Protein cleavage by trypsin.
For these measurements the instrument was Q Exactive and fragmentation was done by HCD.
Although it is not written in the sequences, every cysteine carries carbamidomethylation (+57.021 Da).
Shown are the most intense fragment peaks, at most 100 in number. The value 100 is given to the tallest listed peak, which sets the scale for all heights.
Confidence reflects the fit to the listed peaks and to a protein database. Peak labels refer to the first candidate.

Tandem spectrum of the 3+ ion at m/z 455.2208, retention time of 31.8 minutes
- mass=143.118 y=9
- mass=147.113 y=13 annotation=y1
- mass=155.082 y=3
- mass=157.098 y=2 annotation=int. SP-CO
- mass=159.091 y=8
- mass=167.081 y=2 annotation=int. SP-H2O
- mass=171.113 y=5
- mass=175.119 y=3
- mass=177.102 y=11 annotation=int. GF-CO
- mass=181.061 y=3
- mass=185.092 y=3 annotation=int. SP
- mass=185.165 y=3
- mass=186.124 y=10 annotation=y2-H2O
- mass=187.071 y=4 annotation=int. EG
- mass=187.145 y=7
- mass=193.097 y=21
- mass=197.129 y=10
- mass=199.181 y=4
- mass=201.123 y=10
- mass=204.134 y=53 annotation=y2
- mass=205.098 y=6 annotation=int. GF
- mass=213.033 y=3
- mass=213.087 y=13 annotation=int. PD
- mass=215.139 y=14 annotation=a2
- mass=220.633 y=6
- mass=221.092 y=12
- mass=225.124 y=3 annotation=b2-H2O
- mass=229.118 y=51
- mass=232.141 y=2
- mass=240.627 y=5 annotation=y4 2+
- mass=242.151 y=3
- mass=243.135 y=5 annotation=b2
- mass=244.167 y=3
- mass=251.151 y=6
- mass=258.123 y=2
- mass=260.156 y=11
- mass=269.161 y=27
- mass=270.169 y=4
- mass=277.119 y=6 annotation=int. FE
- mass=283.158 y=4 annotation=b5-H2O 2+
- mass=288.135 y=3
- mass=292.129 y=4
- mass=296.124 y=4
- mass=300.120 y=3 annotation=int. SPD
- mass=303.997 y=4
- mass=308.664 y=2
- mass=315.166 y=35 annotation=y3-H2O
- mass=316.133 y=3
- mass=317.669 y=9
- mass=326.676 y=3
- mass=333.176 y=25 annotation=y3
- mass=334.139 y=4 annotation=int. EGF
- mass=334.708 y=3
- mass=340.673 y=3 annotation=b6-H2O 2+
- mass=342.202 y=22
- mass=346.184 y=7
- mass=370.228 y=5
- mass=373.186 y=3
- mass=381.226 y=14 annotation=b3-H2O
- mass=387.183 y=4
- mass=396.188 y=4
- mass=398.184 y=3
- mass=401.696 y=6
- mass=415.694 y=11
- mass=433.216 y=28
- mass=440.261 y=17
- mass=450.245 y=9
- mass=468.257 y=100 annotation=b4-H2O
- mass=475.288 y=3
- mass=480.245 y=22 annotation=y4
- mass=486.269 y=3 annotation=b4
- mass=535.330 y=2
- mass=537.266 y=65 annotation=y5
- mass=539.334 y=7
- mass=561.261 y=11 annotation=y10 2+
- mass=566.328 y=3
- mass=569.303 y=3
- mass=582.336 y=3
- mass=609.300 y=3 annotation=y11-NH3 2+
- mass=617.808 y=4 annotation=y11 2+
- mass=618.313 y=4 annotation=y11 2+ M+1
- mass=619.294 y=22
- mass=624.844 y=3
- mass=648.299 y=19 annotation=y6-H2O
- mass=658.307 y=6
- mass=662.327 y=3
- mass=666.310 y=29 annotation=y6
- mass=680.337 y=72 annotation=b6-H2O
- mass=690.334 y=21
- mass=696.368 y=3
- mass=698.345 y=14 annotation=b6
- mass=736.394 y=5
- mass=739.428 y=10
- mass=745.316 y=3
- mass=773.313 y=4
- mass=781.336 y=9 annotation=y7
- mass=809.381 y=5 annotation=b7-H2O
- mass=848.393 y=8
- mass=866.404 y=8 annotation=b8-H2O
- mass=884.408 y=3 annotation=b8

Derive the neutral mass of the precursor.
1362.641 Da, the result of (m/z minus 1.00728) times 3.

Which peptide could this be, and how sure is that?
1. ELRSPDEGFEGK [almost certain]

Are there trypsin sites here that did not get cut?
Missed cleavage count: 1; located after R3.